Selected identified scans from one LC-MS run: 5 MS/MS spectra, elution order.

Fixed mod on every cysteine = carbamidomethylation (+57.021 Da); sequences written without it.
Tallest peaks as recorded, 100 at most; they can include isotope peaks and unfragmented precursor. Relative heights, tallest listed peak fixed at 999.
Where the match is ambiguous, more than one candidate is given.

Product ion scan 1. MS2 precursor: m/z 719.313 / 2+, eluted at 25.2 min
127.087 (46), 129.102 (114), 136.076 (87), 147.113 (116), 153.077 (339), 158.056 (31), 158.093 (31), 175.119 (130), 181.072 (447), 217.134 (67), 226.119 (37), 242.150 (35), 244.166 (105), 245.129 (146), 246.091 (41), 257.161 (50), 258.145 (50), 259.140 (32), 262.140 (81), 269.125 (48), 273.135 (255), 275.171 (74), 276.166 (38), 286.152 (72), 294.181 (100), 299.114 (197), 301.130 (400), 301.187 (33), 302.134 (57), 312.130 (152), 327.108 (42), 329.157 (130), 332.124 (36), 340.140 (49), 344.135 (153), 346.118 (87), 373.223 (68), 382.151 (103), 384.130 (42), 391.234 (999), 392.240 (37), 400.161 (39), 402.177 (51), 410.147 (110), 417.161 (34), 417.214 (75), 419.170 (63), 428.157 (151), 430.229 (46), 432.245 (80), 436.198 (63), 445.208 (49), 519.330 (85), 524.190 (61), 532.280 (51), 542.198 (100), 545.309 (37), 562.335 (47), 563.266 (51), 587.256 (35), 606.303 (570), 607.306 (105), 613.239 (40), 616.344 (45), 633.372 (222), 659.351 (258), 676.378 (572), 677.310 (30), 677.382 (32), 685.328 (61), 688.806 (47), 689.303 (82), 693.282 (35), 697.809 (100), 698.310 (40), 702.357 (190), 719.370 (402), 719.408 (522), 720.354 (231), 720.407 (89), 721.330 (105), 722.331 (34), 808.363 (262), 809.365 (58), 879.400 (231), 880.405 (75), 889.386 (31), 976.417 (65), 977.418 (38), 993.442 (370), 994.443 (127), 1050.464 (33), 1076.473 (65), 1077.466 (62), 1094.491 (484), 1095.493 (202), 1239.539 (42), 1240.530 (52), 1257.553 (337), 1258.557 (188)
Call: [+43.0058]-HYTNASDGLCTR (prob. 99%)
Formula: C57H88N20O22S | Bond coverage: 10 of 11 | Protein match: Tyrosine-protein kinase Lck (LCK, P06239) | Location: 208-219 | Residues the ladder does not order: G8-L9
Fragment annotation: y1 (175.119) | y2 (276.166) | y3 (436.198) | y5 (606.303) | y6 (721.330) | y7 (808.363) | y8 (879.400) | y9 (993.442) | y10 (1094.491) | y11 (1257.553) | b1 (181.072) | b2 (344.135) | y1-NH3 (158.093) | y2-NH3 (259.140) | y3-NH3 (419.170) | y9-NH3 (976.417) | y10-H2O (1076.473) | y11-H2O (1239.539) | y11-NH3 (1240.530) | b4-NH3 (542.198) | b5-NH3 (613.239) | a1 (153.077) | Imm-Y (136.076) | y5 isotope (607.306) | y6 isotope (722.331) | y7 isotope (809.365) | y8 isotope (880.405) | y9-NH3 isotope (977.418) | y9 isotope (994.443) | y10 isotope (1095.493) | y11 isotope (1258.557)

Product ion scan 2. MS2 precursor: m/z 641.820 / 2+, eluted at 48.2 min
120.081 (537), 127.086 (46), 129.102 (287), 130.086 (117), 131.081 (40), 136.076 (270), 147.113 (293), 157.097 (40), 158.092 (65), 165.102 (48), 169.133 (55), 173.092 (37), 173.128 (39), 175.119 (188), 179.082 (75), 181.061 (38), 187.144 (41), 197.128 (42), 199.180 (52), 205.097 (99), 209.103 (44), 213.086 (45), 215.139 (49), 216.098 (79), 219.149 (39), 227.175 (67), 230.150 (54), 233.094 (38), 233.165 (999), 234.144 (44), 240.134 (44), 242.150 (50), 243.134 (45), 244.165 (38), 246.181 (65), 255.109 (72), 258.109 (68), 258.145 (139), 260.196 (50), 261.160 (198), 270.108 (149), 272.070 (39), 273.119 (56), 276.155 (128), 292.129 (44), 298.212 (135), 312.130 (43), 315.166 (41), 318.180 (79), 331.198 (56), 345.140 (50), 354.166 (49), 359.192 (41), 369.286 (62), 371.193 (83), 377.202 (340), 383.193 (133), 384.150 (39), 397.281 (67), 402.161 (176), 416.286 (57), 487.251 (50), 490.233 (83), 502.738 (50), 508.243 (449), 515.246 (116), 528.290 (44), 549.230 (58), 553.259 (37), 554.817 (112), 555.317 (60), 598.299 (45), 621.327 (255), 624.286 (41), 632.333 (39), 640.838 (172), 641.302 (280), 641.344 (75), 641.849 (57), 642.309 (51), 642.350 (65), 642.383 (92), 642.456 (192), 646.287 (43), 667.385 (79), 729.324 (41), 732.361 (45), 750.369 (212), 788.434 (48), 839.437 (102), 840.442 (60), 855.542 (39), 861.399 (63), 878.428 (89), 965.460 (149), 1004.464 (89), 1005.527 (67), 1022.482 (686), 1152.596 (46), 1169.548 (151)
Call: LFGSQEIMTEK (prob. 99%)
Formula: C56H91N13O19S | Bond coverage: 10 of 10 | Protein match: Histone acetyltransferase KAT6A (KAT6A, Q92794) | Location: 470-480 | Residues the ladder does not order: none
Fragment annotation: y1 (147.113) | y2 (276.155) | y3 (377.202) | y4 (508.243) | y5 (621.327) | y6 (750.369) | y7 (878.428) | y8 (965.460) | y9 (1022.482) | y10 (1169.548) | b2 (261.160) | b3 (318.180) | y1-H2O (129.102) | y1-NH3 (130.086) | y2-H2O (258.145) | y3-H2O (359.192) | y4-H2O (490.233) | y6-H2O (732.361) | y7-NH3 (861.399) | y9-H2O (1004.464) | y9-H2O++ (502.738) | a2 (233.165) | FG internal (205.097) | EI-CO internal (215.139) | SQ internal (216.098) | MT internal (233.094) | EI internal (243.134) | GSQ-H2O internal (255.109) | QE internal (258.109) | GSQ internal (273.119) | FGS internal (292.129) | SQE internal (345.140) | QEI internal (371.193) | GSQE internal (402.161) | Imm-F (120.081)

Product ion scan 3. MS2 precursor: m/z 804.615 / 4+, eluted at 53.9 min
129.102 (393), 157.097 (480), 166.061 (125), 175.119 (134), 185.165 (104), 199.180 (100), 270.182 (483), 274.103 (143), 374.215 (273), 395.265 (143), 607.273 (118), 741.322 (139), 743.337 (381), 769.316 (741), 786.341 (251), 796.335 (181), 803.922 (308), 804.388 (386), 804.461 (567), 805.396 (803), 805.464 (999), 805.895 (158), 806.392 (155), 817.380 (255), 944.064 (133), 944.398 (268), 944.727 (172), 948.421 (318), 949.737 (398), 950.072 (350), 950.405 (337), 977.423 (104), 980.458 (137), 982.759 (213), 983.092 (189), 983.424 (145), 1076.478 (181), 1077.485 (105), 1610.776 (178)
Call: [+43.0058]-LLVSMCQGNRDENQSINHQMAQEDAQR (prob. 90%)
Formula: C126H207N45O48S3 | Bond coverage: 9 of 26 | Protein match: Annexin A7 (ANXA7, P20073) | Location: 322-348 | Residues the ladder does not order: S4-N17, A21-D24, A25-Q26
Fragment annotation: y1 (175.119) | y3 (374.215) | y7 (817.380) | y8 (948.421) | y9 (1076.478) | y10++ (607.273) | y24+++ (949.737) | y25+++ (982.759) | b1 (157.097) | b2 (270.182) | a1 (129.102) | y24+++ isotope (950.072) | y24+++ 2nd isotope (950.405) | y25+++ isotope (983.092) | y25+++ 2nd isotope (983.424) | y9 isotope (1077.485)

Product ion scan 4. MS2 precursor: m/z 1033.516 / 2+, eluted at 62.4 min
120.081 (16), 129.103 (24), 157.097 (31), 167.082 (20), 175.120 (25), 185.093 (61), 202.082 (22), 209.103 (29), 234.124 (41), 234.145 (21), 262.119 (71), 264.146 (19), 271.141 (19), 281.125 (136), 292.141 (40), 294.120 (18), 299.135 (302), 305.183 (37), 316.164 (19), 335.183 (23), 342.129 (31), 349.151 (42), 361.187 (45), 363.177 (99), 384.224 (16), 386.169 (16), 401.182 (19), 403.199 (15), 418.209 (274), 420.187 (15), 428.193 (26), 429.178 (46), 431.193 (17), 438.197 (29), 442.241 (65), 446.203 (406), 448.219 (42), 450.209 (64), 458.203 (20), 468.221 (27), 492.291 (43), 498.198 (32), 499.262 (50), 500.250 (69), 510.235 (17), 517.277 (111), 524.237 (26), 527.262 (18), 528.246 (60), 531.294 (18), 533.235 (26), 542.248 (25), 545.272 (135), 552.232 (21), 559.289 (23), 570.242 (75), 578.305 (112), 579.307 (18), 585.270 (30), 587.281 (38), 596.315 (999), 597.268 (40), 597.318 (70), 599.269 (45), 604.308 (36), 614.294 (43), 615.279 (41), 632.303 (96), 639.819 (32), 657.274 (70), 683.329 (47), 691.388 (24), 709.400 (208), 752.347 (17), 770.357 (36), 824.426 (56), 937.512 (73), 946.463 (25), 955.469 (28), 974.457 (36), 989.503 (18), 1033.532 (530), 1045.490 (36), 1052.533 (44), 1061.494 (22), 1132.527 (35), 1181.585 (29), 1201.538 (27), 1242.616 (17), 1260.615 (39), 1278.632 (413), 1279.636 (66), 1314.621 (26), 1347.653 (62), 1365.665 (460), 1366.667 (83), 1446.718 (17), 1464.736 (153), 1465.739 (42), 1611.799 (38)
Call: [+43.0058]-IPSNFVSPEDLDIPGHASK (prob. 99%)
Formula: C91H140N24O31 | Bond coverage: 15 of 18 | Protein match: Tyrosine-protein phosphatase non-receptor type 7 (PTPN7, P35236) | Location: 104-122 | Residues the ladder does not order: P2-N4, S18-K19
Fragment annotation: y2 (234.145) | y3 (305.183) | y4 (442.241) | y5 (499.262) | y6 (596.315) | y7 (709.400) | y8 (824.426) | y9 (937.512) | y10 (1052.533) | y11 (1181.585) | y12 (1278.632) | y12++ (639.819) | y13 (1365.665) | y14 (1464.736) | y15 (1611.799) | y18++ (955.469) | b1 (157.097) | y6-H2O (578.305) | y7-H2O (691.388) | y12-H2O (1260.615) | y13-H2O (1347.653) | y14-H2O (1446.718) | y18-H2O++ (946.463) | b4-NH3 (438.197) | b5-NH3 (585.270) | a1 (129.103) | PS-H2O internal (167.082) | PS internal (185.093) | SN internal (202.082) | HA internal (209.103) | NF-CO internal (234.124) | NF internal (262.119) | PSN-H2O internal (281.125) | PGH internal (292.141) | PSN internal (299.135) | PED internal (342.129) | SNF internal (349.151) | NFV internal (361.187) | PGHA internal (363.177) | PSNF internal (446.203) | SNFV internal (448.219) | PGHAS internal (450.209) | PSNFV internal (545.272) | PEDLD internal (570.242) | PSNFVS internal (632.303) | PEDLDI internal (683.329) | Imm-F (120.081) | y6-H2O isotope (579.307) | y6 isotope (597.318) | y12 isotope (1279.636) | y13 isotope (1366.667) | y14 isotope (1465.739)

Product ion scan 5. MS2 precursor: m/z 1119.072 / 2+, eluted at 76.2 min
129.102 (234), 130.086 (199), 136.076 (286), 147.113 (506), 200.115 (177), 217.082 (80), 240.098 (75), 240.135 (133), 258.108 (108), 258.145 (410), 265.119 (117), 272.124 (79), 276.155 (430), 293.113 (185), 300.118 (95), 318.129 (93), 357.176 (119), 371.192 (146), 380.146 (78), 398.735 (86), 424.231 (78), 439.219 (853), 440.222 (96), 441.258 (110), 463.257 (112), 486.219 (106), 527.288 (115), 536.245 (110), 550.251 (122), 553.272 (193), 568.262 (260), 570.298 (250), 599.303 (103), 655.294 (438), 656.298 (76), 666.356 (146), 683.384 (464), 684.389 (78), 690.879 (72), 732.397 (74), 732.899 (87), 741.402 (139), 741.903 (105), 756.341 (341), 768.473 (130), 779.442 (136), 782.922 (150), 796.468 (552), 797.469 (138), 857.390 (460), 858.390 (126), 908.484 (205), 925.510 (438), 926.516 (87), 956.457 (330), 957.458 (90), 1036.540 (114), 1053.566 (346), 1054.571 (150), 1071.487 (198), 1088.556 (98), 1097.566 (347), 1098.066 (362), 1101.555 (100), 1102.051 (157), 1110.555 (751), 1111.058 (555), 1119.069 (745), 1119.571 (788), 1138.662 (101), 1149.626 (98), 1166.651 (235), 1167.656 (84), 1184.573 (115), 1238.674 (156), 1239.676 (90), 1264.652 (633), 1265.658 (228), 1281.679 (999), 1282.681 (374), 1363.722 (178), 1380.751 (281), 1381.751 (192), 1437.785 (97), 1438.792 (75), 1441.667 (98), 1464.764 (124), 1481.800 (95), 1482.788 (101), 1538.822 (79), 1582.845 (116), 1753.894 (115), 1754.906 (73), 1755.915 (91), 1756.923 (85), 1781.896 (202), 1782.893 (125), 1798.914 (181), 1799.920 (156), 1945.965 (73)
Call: [+43.0058]-RIQEIIEQLDVTTSEYEK (prob. 99%)
Formula: C96H157N25O36 | Bond coverage: 16 of 17 | Protein match: 60 kDa heat shock protein, mitochondrial (HSPD1, P10809) | Location: 370-387 | Residues the ladder does not order: I2-Q3
Fragment annotation: y1 (147.113) | y2 (276.155) | y3 (439.219) | y4 (568.262) | y5 (655.294) | y6 (756.341) | y7 (857.390) | y8 (956.457) | y9 (1071.487) | y9++ (536.245) | y10 (1184.573) | y12 (1441.667) | b1 (200.115) | b3 (441.258) | b4 (570.298) | b5 (683.384) | b6 (796.468) | b7 (925.510) | b8 (1053.566) | b9 (1166.651) | b10 (1281.679) | b11 (1380.751) | b11++ (690.879) | b12 (1481.800) | b12++ (741.402) | b13 (1582.845) | b15 (1798.914) | y1-H2O (129.102) | y1-NH3 (130.086) | y2-H2O (258.145) | y4-H2O (550.251) | b3-NH3 (424.231) | b4-NH3 (553.272) | b5-NH3 (666.356) | b6-NH3 (779.442) | b7-NH3 (908.484) | b8-NH3 (1036.540) | b9-NH3 (1149.626) | b10-NH3 (1264.652) | b11-NH3 (1363.722) | b12-NH3 (1464.764) | b12-H2O++ (732.397) | b13-H2O++ (782.922) | b15-NH3 (1781.896) | a6 (768.473) | a9 (1138.662) | parent-NH3++ (1110.555) | parent++ (1119.069) | SE internal (217.082) | QE-H2O internal (240.098) | QE internal (258.108) | EY-CO internal (265.119) | EY internal (293.113) | TSE-H2O internal (300.118) | TSE internal (318.129) | QLD internal (357.176) | IQE internal (371.192) | SEY internal (380.146) | EQLD internal (486.219) | Imm-Y (136.076) | y3 isotope (440.222) | y5 isotope (656.298) | b5 isotope (684.389) | b12-H2O++ isotope (732.899) | b12++ isotope (741.903) | b6 isotope (797.469) | y7 isotope (858.390) | b7 isotope (926.516) | y8 isotope (957.458) | b8 isotope (1054.571) | parent-NH3++ isotope (1111.058) | parent++ isotope (1119.571) | b9 isotope (1167.656) | b10-NH3 isotope (1265.658) | b10 isotope (1282.681) | b11 isotope (1381.751) | b15-NH3 isotope (1782.893) | b15 isotope (1799.920)

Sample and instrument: The analysed material came from Homo sapiens. Conditions of this sample: clinical group: histologically normal; time: adult; material: CD4+ T cells; extract: basic reversed-phase peptide fractionation; method: basic reversed-phase fractionation, LTQ Orbitrap Elite; fraction: 12. Proteolytic enzyme: trypsin. Fragmentation: HCD.